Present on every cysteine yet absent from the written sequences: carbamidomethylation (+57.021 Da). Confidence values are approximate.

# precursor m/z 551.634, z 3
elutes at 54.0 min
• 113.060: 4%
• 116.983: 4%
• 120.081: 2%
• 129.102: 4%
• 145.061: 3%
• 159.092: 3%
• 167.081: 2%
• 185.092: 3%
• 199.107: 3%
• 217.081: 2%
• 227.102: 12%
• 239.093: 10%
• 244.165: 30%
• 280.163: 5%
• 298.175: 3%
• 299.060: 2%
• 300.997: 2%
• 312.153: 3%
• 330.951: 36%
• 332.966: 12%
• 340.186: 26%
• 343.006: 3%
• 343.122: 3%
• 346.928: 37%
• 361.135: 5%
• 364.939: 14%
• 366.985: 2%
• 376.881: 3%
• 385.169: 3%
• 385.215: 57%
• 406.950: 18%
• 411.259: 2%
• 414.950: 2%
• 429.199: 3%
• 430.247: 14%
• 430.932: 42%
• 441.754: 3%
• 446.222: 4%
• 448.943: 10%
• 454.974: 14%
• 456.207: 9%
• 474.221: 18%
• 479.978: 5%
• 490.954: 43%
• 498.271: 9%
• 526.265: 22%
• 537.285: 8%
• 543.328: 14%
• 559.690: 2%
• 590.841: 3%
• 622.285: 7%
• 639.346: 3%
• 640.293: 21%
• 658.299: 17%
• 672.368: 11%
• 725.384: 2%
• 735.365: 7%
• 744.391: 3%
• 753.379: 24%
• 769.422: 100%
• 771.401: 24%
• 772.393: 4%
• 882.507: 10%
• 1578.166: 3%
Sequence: SGSELPSILPEIWPK
Estimated probability: 99%
Theoretical neutral mass: 1651.8821 Da
Matched intensity: 55%
Species: Homo sapiens
Precursor neutral mass: 1651.880 Da
Stretches of unproven order: S1-G2, S3-E4, P6-S7, P14-K15
Peak labels:
244.17  y(2)
430.25  y(3)
543.33  y(4)
672.37  y(5)
769.42  y(6)
385.22  y(6)^2
882.51  y(7)
441.75  y(7)^2
145.06  b(2)
361.14  b(4)
474.22  b(5)
658.30  b(7)
129.10  y(1)-H2O
343.12  b(4)-H2O
456.21  b(5)-H2O
640.29  b(7)-H2O
753.38  b(8)-H2O
446.22  a(5)
167.08  internal-PS-H2O
185.09  internal-PS
199.11  internal-PE-CO
217.08  internal-SE
227.10  internal-PE
280.16  internal-LPS-H2O
298.18  internal-LPS
340.19  internal-ELP
411.26  internal-LPSI
526.27  internal-PEIW
159.09  imm(W)

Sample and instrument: In terms of species, the sample is from Homo sapiens. Protein cleavage by trypsin. Acquired with HCD fragmentation.